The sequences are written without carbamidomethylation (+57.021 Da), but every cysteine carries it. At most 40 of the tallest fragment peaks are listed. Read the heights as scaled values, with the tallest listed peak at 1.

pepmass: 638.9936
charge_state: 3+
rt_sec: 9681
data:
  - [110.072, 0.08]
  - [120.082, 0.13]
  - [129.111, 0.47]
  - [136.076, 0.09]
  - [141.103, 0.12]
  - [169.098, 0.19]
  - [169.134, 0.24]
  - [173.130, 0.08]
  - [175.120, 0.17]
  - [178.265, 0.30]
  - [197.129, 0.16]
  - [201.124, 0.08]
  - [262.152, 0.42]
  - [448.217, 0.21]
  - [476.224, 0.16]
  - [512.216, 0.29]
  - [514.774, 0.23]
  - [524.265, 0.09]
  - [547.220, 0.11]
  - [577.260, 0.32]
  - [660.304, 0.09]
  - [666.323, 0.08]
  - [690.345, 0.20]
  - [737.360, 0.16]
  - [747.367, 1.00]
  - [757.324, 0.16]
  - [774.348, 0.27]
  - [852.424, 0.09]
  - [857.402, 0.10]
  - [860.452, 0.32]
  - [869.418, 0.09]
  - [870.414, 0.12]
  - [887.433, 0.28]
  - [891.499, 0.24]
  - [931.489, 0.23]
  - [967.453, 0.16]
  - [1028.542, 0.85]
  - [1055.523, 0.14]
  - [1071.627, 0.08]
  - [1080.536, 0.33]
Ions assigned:
175.120 y1 +R
262.152 y2 +S
448.217 y4 +AD
577.260 y5 +E
690.345 y6 +L
747.367 y7 +G
860.452 y8 +I
931.489 y9 +A
1028.542 y10 +P
514.774 y10++
547.220 b6
660.304 b7 +L
774.348 b8 +N
887.433 b9 +L
1055.523 b11 +PA
757.324 b8-NH3
869.418 b9-H2O
870.414 b9-NH3
967.453 b10-NH3
141.103 internal-PA-CO
169.098 internal-PA
Putative peptide: MGATDALNLPAIGLEADSR
Confidence: 0.99
Molecular formula: C80H135N23O29S
Calculated mass: 1913.9517 Da
Mass error: +3.8 ppm
Bonds covered: 12 of 18
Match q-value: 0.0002
Species: Rhizobium etli
Observed mass: 1913.959 Da
Order not fixed by the main ion series: M1-A6, A16-D17

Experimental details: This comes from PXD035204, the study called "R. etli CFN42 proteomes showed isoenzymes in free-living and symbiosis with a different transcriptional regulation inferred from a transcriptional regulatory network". Taxon: Rhizobium etli CFN 42. Sample details: strain: CFN42; material: bacteroids from root nodules; setting: symbiosis with Phaseolus vulgaris; time: 18 days post-inoculation. Digestion of the proteins employed trypsin. Spectra were recorded on LTQ using HCD fragmentation.